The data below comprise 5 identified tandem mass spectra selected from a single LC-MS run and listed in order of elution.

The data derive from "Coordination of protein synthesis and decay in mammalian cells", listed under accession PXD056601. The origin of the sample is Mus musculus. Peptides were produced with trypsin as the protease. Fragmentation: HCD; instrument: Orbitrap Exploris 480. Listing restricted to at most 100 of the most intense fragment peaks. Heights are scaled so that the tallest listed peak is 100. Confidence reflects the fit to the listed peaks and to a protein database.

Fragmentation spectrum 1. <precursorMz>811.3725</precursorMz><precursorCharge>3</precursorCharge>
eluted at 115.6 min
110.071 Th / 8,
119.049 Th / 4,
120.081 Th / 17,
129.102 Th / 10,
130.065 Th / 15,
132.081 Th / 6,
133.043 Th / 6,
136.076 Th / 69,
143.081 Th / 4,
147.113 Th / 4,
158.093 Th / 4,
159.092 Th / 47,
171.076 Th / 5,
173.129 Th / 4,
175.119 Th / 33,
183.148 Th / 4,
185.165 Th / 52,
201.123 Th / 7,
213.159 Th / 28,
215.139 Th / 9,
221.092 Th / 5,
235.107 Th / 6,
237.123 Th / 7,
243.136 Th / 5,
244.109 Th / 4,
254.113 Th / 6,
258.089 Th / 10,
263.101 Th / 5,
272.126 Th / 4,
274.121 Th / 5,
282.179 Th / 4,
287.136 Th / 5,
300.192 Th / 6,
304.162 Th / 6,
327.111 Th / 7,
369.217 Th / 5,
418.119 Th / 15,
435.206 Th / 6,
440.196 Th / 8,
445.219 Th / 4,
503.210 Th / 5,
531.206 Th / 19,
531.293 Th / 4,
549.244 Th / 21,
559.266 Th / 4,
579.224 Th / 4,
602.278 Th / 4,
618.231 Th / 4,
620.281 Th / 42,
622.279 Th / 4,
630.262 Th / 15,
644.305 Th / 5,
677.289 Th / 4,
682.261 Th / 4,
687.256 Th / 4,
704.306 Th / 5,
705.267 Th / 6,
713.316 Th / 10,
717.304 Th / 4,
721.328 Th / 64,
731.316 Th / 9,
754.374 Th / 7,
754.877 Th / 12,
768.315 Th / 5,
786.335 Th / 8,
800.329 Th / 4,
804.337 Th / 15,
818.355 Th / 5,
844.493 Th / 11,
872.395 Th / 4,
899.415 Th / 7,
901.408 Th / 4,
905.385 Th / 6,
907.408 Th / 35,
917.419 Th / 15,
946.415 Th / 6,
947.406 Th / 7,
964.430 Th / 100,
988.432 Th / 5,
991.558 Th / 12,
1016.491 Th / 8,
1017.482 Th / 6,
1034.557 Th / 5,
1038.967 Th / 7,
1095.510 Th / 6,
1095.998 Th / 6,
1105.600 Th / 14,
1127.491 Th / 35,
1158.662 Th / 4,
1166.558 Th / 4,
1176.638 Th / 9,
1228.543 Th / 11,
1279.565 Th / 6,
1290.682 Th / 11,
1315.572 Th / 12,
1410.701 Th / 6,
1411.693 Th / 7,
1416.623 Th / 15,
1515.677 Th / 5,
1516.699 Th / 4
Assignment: LVSSPC[Carbamidomethyl]C[Carbamidomethyl]IVTSTYGWTANMER
Reliability: confident
Also possible: none
Protein: Heat shock protein HSP 90-beta (Hsp90ab1, P11499)
Precursor neutral mass: 2431.096 Da
Order not shown by the fragments: L1-V2, S4-C6
Assignments:
133.043  imm C(cam)
136.076  imm Y
158.093  y1-NH3+
159.092  imm W
173.129  int(VT-CO)
175.119  y1+
185.165  a2+
201.123  int(VT)
213.159  b2+
221.092  int(YG)
244.109  int(GW)
254.113  int(SSP-H2O)
258.089  int(PC[Carbamidomethyl])
272.126  int(SSP)
274.121  int(C[Carbamidomethyl]I)
282.179  b3-H2O+
287.136  y2-NH3+
300.192  b3+
304.162  y2+
418.119  int(PC[Carbamidomethyl]C[Carbamidomethyl])
435.206  y3+
531.206  int(PC[Carbamidomethyl]C[Carbamidomethyl]I)
549.244  y4+
620.281  y5+
644.305  b6+
704.306  y6-NH3+
721.328  y6+
731.316  int(PC[Carbamidomethyl]C[Carbamidomethyl]IVT)
804.337  b7+
899.415  b8-H2O+
907.408  y7+
917.419  b8+
946.415  y8-H2O+
947.406  y8-NH3+
964.430  y8+
1016.491  b9+
1127.491  y9+
1228.543  y10+
1315.572  y11+
1416.623  y12+
1515.677  y13+

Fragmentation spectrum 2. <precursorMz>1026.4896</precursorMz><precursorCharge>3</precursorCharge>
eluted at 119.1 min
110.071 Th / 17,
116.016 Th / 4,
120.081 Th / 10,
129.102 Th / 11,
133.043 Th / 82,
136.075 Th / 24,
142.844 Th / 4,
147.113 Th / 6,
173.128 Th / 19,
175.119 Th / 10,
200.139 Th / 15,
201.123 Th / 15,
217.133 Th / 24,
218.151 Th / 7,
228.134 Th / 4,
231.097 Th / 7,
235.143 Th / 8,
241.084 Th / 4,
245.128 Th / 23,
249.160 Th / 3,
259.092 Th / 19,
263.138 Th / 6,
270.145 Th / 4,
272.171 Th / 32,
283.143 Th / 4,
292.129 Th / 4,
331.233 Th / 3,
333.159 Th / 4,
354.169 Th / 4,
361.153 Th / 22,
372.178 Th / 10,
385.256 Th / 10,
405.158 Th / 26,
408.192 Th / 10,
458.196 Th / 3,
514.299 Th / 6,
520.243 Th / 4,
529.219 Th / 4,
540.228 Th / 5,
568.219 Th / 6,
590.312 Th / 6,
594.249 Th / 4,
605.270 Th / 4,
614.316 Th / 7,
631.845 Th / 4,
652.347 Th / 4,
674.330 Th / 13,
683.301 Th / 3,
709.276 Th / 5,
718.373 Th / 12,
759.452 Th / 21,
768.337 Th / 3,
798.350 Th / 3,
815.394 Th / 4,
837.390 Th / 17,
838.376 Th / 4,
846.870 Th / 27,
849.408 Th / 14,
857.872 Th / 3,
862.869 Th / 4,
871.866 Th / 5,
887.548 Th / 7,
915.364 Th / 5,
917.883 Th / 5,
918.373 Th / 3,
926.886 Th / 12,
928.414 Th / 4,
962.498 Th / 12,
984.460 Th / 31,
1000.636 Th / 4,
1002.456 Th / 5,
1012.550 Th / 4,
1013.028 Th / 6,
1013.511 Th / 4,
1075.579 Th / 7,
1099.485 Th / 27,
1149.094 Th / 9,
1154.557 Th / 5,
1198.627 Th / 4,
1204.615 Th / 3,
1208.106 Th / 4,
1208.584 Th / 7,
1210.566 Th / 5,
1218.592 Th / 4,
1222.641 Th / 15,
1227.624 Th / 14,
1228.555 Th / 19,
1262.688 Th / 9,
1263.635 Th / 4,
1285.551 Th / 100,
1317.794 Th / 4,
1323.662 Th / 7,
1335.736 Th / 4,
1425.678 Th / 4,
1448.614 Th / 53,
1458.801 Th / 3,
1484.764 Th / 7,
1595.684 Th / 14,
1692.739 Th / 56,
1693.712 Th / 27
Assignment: EELYQGDAFHQADTHIFIIMGASGDLAK
Reliability: confident
Also possible: none
Protein: Glucose-6-phosphate 1-dehydrogenase X (G6pdx, Q00612)
Precursor neutral mass: 3076.447 Da
Order not shown by the fragments: Y4-Q5, G6-F9, H10-H15, G21-A22, S23-D25
Assignments:
110.071  imm H
120.081  imm F
129.102  y1-H2O+
136.075  imm Y
147.113  y1+
200.139  y2-H2O+
201.123  y2-NH3+
218.151  y2+
231.097  a2+
241.084  b2-H2O+
259.092  b2+
331.233  y3+
354.169  b3-H2O+
372.178  b3+
590.312  y6+
718.373  y8+
849.408  y9+
862.869  b15-H2O++
871.866  b15++
928.414  b16++
962.498  y10+
1013.028  y19++
1075.579  y11+
1208.106  y23++
1222.641  y12+
1335.736  y13+
Probably mixed in: SLC[Carbamidomethyl]PFYGEDFYC[Carbamidomethyl]EIPR [z=2] - y1+ 175.119, y2+ 272.171, b3+ 361.153, y3+ 385.256, y4+ 514.299, b5+ 605.270, y5+ 674.330, b6+ 768.337, y6+ 837.390, y7+ 984.460, y8+ 1099.485, y10+ 1285.551, y11+ 1448.614, y12+ 1595.684, y13+ 1692.739

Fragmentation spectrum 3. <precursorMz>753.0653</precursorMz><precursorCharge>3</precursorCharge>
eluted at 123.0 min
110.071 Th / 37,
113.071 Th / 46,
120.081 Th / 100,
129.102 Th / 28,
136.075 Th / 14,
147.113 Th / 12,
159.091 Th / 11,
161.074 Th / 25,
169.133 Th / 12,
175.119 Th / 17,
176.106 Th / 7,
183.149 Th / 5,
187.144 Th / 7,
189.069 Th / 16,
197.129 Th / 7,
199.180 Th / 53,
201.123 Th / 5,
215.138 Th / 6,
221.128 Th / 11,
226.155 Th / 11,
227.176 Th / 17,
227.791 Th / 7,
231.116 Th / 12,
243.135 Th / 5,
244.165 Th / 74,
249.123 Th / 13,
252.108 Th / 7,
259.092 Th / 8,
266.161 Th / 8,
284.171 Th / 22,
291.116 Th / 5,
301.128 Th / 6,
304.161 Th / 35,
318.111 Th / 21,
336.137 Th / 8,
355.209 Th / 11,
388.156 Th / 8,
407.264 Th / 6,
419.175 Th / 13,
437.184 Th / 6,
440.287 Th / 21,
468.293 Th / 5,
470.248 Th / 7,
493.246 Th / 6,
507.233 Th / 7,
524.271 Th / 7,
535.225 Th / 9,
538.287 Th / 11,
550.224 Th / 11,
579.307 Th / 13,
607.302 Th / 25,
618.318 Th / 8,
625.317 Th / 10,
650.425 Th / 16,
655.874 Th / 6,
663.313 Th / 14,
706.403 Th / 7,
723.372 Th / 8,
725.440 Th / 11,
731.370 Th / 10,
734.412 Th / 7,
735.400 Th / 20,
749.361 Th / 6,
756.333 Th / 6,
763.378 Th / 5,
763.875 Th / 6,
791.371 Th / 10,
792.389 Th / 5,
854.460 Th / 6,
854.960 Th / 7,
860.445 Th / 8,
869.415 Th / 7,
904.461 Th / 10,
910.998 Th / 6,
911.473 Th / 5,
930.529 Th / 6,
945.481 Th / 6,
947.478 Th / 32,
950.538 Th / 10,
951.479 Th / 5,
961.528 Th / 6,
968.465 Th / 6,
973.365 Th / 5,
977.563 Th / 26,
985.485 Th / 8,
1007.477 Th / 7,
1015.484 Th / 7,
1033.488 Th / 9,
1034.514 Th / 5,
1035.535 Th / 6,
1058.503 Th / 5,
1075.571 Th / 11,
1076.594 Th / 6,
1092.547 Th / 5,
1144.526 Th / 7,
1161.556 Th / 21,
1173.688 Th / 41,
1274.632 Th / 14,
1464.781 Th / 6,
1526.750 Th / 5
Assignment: GMFTLFSYHPVPTEPLPVPK
Reliability: confident
Also possible: none
Protein: Anaphase-promoting complex subunit 1 (Anapc1, P53995)
Precursor neutral mass: 2256.174 Da
Order not shown by the fragments: G1-M2, F6-Y8, P10-V11, P12-E14, P15-L16, P17-V18
Assignments:
110.071  imm H
120.081  imm F
129.102  y1-H2O+
136.075  imm Y
147.113  y1+
161.074  a2+
189.069  b2+
226.155  y2-H2O+
244.165  y2+
336.137  b3+
407.264  int(PLPV)
419.175  b4-H2O+
437.184  b4+
440.287  y4+
493.246  int(MFTL)
524.271  int(PVPTE)
535.225  int(FSYH)
538.287  int(PTEPL)
650.425  y6+
655.874  y12++
854.460  y15++
854.960  y15++ iso1
910.998  y16++
961.528  y17++
977.563  y9+
1173.688  y11+

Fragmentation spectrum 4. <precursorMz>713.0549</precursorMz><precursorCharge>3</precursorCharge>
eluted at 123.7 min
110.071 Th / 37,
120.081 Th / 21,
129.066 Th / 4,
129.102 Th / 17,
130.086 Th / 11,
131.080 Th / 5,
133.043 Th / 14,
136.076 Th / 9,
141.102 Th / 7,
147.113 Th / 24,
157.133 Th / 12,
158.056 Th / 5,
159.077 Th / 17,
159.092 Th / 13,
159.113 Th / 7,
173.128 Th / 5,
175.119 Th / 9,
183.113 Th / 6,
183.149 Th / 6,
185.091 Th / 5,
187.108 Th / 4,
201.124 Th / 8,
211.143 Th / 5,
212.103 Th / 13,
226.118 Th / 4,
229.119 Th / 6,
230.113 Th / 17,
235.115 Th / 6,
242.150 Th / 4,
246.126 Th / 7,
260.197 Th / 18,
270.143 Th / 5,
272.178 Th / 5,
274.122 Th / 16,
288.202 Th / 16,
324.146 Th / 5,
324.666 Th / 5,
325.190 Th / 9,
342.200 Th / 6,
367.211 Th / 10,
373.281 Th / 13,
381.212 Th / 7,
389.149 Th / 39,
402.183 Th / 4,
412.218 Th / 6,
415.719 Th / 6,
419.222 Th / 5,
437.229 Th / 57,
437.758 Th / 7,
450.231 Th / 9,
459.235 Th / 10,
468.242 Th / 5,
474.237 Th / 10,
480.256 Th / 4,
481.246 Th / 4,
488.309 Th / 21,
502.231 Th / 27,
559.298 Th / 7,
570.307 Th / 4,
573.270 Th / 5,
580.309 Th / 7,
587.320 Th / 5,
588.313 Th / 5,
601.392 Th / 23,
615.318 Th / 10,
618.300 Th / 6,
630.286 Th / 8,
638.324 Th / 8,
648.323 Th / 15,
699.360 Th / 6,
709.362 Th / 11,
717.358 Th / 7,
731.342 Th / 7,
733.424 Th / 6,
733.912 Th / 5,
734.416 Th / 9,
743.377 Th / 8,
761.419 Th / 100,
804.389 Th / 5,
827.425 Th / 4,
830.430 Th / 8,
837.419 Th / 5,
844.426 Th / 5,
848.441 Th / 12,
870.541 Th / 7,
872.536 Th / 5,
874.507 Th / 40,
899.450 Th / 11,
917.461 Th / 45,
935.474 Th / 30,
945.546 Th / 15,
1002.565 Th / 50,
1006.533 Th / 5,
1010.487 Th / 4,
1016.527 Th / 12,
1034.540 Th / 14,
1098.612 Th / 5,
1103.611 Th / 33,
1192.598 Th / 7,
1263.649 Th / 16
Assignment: IWHPNISSVTGAIC[Carbamidomethyl]LDILK
Reliability: confident
Also possible: none
Protein: Ubiquitin-conjugating enzyme E2 K (Ube2k, P61087)
Precursor neutral mass: 2136.143 Da
Order not shown by the fragments: I1-H3, P4-N5, I13-C14
Assignments:
110.071  imm H
129.066  int(GA)
129.102  y1-H2O+
130.086  y1-NH3+
131.080  int(TG-CO)
133.043  imm C(cam)
147.113  y1+
159.077  int(TG)
159.092  imm W
159.113  int(SV-CO)
173.128  int(IS-CO)
183.113  int(IS-H2O)
187.108  int(SV)
201.124  int(IS)
212.103  int(PN)
229.119  int(LD)
230.113  int(TGA)
242.150  int(GAI)
246.126  int(IC[Carbamidomethyl]-CO)
260.197  y2+
272.178  a2+
274.122  int(IC[Carbamidomethyl])
324.146  int(WH)
324.666  b5++
325.190  int(PNI)
342.200  int(LDI)
373.281  y3+
381.212  b6++
389.149  int(C[Carbamidomethyl]LD)
402.183  int(GAIC[Carbamidomethyl])
412.218  int(PNIS)
415.719  b7-H2O++
419.222  b3-H2O+
437.229  b3+
437.758  y7++
459.235  b8-H2O++
468.242  b8++
488.309  y4+
502.231  int(IC[Carbamidomethyl]LD)
559.298  b10-H2O++
601.392  y5+
648.323  b5+
830.430  b7-H2O+
848.441  b7+
874.507  y7+
917.461  b8-H2O+
935.474  b8+
945.546  y8+
1002.565  y9+
1016.527  b9-H2O+
1034.540  b9+
1103.611  y10+
1263.649  b12+

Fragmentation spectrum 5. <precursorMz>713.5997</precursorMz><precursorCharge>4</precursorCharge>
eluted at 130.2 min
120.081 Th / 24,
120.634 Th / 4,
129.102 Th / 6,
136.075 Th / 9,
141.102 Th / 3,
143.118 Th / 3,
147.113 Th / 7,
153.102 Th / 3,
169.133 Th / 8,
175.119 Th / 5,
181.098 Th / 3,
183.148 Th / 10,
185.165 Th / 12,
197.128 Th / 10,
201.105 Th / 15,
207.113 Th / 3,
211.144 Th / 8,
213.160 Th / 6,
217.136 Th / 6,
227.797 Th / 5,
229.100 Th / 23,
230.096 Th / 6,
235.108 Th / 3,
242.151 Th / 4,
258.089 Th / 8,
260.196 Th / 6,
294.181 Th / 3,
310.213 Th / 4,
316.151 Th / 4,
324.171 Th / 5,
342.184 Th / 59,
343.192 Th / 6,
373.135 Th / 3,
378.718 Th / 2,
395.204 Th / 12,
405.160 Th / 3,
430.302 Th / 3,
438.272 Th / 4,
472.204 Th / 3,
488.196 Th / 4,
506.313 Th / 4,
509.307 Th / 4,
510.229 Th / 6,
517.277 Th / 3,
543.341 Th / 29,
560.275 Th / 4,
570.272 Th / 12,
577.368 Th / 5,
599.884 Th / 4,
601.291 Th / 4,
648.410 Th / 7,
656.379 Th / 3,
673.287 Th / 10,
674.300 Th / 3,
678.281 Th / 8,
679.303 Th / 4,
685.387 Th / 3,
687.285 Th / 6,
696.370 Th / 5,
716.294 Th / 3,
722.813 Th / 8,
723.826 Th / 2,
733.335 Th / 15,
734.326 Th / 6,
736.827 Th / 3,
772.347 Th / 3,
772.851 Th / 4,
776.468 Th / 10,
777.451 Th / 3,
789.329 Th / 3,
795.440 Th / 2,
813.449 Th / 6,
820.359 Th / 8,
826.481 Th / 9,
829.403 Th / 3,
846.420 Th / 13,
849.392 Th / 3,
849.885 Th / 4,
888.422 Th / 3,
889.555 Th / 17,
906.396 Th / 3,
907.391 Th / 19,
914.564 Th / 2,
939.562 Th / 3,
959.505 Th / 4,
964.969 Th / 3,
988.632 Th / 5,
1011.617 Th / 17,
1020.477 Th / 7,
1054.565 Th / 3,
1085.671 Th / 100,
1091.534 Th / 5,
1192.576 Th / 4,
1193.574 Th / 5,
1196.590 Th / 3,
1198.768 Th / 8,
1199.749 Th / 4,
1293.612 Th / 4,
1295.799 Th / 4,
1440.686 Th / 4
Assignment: VISTGVQAGIPMPC[Carbamidomethyl]FTTALSFYDGYR
Reliability: confident
Also possible: none
Protein: 6-phosphogluconate dehydrogenase, decarboxylating (Pgd, Q9DCD0)
Precursor neutral mass: 2850.370 Da
Order not shown by the fragments: V1-I2, S3-Q7, A8-G9, I10-M12, P13-C14, G24-Y25
Assignments:
120.081  imm F
136.075  imm Y
175.119  y1+
185.165  a2+
213.160  b2+
395.204  y3+
510.229  y4+
673.287  y5+
685.387  b7+
795.440  b9-H2O+
813.449  b9+
820.359  y6+
849.392  y14++
906.396  y15-NH3++
907.391  y7+
1020.477  y8+
1091.534  y9+
1192.576  y10+
1193.574  y10+ iso1
1293.612  y11+
1440.686  y12+
Probably mixed in: MPIPVIQAFGILK [z=2] - y1+ 147.113, b2+ 229.100, y2+ 260.196, b3+ 342.184, y4+ 430.302, y5+ 577.368, y6+ 648.410, y7+ 776.468, y8+ 889.555, y10+ 1085.671